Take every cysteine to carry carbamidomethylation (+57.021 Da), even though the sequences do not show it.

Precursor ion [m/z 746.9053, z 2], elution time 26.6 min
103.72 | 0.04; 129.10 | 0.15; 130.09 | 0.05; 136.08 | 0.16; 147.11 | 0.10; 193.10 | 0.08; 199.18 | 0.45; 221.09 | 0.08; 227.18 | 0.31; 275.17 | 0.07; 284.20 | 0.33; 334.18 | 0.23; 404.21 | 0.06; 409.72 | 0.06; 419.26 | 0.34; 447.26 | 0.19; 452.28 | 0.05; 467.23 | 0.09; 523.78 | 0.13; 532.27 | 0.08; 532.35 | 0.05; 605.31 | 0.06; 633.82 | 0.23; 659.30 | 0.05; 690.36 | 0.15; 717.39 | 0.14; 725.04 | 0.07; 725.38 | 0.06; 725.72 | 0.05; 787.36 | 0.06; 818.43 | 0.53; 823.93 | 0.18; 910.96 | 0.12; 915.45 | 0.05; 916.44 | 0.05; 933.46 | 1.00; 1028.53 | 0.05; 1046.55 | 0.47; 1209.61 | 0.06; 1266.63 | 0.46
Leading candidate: ILGYIN(deam)TGKQEGAK, probability 99%
Mods: deamidation on N6; Formula: C66H109N17O22; Monoisotopic mass: 1491.7933 Da; Explained intensity: 90%; Backbone bonds with an ion: 11 of 13; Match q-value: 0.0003; Organism: Homo sapiens; Residues whose order the peaks leave open: G8-K9, G12-A13
Ions assigned: 129.10 (y1-H2O), 130.09 (y1-NH3), 136.08 (immonium Y), 147.11 (y1), 193.10 (int GY-CO), 199.18 (a2), 221.09 (int GY), 227.18 (b2), 275.17 (y3), 284.20 (b3), 334.18 (int LGY), 404.21 (y4), 409.72 (y8 2+), 419.26 (a4), 447.26 (b4), 467.23 (y9 2+), 523.78 (y10 2+), 532.27 (y5), 605.31 (y11 2+), 633.82 (y12 2+), 690.36 (y13 2+), 717.39 (y7), 818.43 (y8), 915.45 (y9-H2O), 916.44 (y9-NH3), 933.46 (y9), 1028.53 (y10-H2O), 1046.55 (y10), 1209.61 (y11), 1266.63 (y12)

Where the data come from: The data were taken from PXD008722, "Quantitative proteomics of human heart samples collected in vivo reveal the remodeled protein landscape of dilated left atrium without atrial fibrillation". The analysed material came from Homo sapiens. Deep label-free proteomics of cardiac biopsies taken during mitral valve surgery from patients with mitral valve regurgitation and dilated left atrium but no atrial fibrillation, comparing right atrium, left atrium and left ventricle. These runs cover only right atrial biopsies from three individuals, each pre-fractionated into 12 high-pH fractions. Sample details: material: right atrium biopsy; clinical group: mitral valve regurgitation; fraction: 12. The sample was digested using trypsin. Setup: Q Exactive, HCD.